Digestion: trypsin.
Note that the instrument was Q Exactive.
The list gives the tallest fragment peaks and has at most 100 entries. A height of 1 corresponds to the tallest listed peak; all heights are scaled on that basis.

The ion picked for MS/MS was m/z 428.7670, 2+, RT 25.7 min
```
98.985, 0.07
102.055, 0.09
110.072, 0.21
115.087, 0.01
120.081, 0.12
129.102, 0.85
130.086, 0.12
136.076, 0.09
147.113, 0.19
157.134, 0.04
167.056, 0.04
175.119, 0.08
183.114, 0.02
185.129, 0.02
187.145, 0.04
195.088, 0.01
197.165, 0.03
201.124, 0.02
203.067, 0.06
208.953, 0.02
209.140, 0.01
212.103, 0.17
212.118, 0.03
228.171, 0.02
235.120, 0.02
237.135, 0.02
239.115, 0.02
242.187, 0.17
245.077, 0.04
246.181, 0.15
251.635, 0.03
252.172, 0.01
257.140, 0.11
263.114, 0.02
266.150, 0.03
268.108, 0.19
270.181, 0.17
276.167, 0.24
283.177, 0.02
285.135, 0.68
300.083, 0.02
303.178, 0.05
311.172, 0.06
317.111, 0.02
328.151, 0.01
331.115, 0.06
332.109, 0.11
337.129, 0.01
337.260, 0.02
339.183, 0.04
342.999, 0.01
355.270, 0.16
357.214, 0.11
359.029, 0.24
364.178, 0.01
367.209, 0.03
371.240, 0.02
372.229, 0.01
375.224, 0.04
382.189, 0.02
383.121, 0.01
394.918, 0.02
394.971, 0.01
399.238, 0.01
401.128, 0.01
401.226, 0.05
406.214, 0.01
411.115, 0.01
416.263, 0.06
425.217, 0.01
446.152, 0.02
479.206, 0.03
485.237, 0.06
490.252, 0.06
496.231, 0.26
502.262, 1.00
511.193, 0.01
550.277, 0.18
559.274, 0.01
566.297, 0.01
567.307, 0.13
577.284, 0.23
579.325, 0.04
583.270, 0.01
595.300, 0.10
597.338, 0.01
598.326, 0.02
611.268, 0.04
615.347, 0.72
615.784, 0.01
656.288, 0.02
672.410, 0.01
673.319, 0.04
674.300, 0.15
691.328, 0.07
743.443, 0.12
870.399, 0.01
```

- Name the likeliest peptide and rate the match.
  IKIPETR (fairly high, 95%)

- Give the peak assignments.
  - 102.06: immonium E
- 175.12: y1+
- 242.19: b2+
- 251.64: y4++
- 276.17: y2+
- 328.15: int PET
- 337.26: b3-H2O+
- 355.27: b3+
- 485.24: y4-NH3+
- 502.26: y4+
- 597.34: y5-H2O+
- 598.33: y5-NH3+
- 615.35: y5+
- 743.44: y6+
Likely co-fragmented peptide: FHPNVNSDEVK (3+), giving y1+ 147.11, y2+ 246.18, b2+ 285.14, y3+ 375.22, b3+ 382.19, y4+ 490.25, b4+ 496.23, y5+ 577.28, b5+ 595.30, y6+ 691.33